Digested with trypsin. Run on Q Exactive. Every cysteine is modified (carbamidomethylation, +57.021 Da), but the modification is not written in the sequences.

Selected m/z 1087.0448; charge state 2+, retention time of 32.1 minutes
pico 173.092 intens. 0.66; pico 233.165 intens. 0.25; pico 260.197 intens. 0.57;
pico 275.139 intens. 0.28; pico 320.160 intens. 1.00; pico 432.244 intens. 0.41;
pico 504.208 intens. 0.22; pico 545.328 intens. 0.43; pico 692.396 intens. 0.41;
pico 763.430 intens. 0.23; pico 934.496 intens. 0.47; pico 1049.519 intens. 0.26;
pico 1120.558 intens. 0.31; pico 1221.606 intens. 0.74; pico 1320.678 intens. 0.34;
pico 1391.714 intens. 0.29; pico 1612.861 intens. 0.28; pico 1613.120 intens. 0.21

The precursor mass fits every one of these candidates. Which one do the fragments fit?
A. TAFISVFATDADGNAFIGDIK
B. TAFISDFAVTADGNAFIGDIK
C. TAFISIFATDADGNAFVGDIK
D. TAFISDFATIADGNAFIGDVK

Choose B, TAFISDFAVTADGNAFIGDIK.

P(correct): 99%
Peak annotations: 260.197 -> y2 | 432.244 -> y4 | 545.328 -> y5 | 692.396 -> y6 | 763.430 -> y7 | 934.496 -> y9 | 1049.519 -> y10 | 1120.558 -> y11 | 1221.606 -> y12 | 1320.678 -> y13 | 1391.714 -> y14 | 173.092 -> b2 | 320.160 -> b3